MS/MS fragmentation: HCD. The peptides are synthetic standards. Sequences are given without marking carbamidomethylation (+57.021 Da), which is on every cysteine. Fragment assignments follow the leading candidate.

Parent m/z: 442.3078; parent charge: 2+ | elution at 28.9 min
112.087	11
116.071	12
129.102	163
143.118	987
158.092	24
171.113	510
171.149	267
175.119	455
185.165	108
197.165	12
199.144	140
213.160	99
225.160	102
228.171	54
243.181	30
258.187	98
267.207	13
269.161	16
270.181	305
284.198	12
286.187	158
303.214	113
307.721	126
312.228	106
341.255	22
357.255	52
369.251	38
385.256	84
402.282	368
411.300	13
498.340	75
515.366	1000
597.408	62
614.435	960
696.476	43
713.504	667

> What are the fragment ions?
175.119 (y1 +R); 303.214 (y2 +K); 402.282 (y3 +V); 515.366 (y4 +L); 258.187 (y4 2+); 614.435 (y5 +V); 307.721 (y5 2+); 713.504 (y6 +V); 357.255 (y6 2+); 171.113 (b2 +GI); 270.181 (b3 +V); 369.251 (b4 +V); 158.092 (y1-NH3); 286.187 (y2-NH3); 385.256 (y3-NH3); 498.340 (y4-NH3); 597.408 (y5-NH3); 696.476 (y6-NH3); 143.118 (a2); 341.255 (a4); 171.149 (internal VV-CO); 185.165 (internal IV-CO); 199.144 (internal VV); 213.160 (internal IV); 228.171 (internal VK); 312.228 (internal IVV); 112.087 (Imm-R-NH3)

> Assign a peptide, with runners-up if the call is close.
1) GIVVLVKR, 99%

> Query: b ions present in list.
b2, b3 and b4.

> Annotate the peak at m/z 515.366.
m/z 515.366: y4, the last 4 residues (LVKR), charge 1+.

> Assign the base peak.
You are looking at y4 at m/z 515.366, which corresponds to the last 4 residues (LVKR), charge 1+.

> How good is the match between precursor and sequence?
Error -0.5 ppm vs. calculated m/z 442.3080.